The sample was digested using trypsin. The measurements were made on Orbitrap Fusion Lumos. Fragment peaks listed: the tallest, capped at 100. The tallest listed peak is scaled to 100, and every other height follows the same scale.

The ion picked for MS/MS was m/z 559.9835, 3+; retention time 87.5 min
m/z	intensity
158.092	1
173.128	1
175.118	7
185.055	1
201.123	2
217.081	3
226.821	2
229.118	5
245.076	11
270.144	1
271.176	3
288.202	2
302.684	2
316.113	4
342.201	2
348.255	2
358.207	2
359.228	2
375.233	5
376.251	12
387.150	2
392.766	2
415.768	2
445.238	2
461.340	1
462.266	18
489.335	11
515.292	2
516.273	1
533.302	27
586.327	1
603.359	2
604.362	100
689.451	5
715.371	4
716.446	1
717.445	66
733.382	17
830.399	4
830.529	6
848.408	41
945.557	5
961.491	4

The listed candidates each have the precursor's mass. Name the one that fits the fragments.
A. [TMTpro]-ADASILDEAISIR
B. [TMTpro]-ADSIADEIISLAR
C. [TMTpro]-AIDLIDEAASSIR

C

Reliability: confident
Interpreted peaks:
175.12: y1
288.20: y2
375.23: y3
462.27: y4
533.30: y5
733.38: y7
848.41: y8
961.49: y9
376.25: b1
489.34: b2
604.36: b3
717.45: b4
830.53: b5
945.56: b6
158.09: y1-NH3
271.18: y2-NH3
358.21: y3-NH3
445.24: y4-NH3
515.29: y5-H2O
516.27: y5-NH3
586.33: y6-H2O
715.37: y7-H2O
830.40: y8-H2O
348.26: a1
461.34: a2
689.45: a4
173.13: internal SI-CO
201.12: internal SI
217.08: internal DE-CO
229.12: internal ID
245.08: internal DE
316.11: internal DEA
342.20: internal IDL
387.15: internal DEAA